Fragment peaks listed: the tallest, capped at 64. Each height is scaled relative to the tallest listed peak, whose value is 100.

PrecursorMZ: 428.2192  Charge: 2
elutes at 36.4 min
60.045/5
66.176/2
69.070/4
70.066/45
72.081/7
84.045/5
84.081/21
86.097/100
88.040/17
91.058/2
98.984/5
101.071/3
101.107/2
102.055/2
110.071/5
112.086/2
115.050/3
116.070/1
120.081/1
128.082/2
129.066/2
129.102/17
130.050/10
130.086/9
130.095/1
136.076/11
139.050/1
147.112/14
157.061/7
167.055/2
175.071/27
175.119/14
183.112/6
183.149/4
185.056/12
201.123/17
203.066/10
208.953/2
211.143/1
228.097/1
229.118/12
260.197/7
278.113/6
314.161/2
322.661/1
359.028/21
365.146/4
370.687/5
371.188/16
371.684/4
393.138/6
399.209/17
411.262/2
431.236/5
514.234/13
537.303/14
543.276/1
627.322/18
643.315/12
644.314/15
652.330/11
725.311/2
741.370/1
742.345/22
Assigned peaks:
y1+ +R 175.119
y3+ +SH 399.209
y4+ +D 514.234
y5+ +L 627.322
y5++ 314.161
y6+ +D 742.345
b2+ +ID 229.118
y6-NH3+ 725.311
a2+ 201.123
imm. S 60.045
imm. L/I 86.097
imm. D 88.040
imm. H 110.071
imm. R-NH3 112.086
Best hit: IDLDSHR
Match probability: 0.98
PTMs: none; Chemical formula: C35H58N12O13; Theoretical neutral mass: 854.4246 Da; Matched intensity: 40%; Bond coverage: 5 of 6; Residues the ladder does not order: S5-H6

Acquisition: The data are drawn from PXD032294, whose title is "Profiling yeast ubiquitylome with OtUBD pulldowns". Material from Saccharomyces cerevisiae was analysed. Experimental condition: material: whole cell lysate, affinity pulldown eluate; medium: YPD; time: mid-exponential phase. The peptides result from digestion with trypsin. Acquisition instrument: Q Exactive.